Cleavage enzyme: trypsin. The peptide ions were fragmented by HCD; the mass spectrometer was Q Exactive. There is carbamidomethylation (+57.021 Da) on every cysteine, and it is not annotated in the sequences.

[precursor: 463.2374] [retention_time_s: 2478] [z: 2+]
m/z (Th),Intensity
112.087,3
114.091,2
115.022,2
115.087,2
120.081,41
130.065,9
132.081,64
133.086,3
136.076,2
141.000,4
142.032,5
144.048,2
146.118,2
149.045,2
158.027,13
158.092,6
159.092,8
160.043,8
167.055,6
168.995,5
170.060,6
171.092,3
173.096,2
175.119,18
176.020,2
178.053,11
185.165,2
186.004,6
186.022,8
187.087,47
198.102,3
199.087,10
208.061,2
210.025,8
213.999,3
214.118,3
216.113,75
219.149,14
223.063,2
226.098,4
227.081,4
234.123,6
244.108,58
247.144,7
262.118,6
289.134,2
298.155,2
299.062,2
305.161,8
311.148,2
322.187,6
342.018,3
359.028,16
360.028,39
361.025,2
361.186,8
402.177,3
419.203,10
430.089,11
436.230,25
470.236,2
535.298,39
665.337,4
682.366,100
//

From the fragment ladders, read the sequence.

Converting the precursor at m/z 463.2374 (2+) to neutral mass gives 924.460 Da.

The y ladder begins at 19.018 (water plus a proton) and is read from the C-terminus:
y1 175.119: +156.101 = R
y2 322.187: +147.068 = F
y3 436.230: +114.043 = N
y4 535.298: +99.068 = V
y5 682.366: +147.068 = F
Subtract the last y ion from the whole peptide (MH+): 243.10 = a mass that would fit D + Q, or E + N, or G + W

Sequence with mass gaps: [243.10]FVNFR.

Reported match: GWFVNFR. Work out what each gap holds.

243.10: GW, 243.101 by calculation
Its calculated mass is 924.461 Da, and the precursor gives 924.460.

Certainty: high, 98%
Identified fragments: y1 +R (175.12), y2 +F (322.19), y3 +N (436.23), y4 +V (535.30), y5 +F (682.37), b2 +GW (244.11), y1-NH3 (158.09), y2-NH3 (305.16), y3-NH3 (419.20), y5-NH3 (665.34), b2-H2O (226.10), a2 (216.11), int(VN) (214.12), int(FV-CO) (219.15), int(NF-CO) (234.12), int(FV) (247.14), int(NF) (262.12), int(FVN) (361.19), R-NH3 immonium (112.09), F immonium (120.08), W immonium (159.09)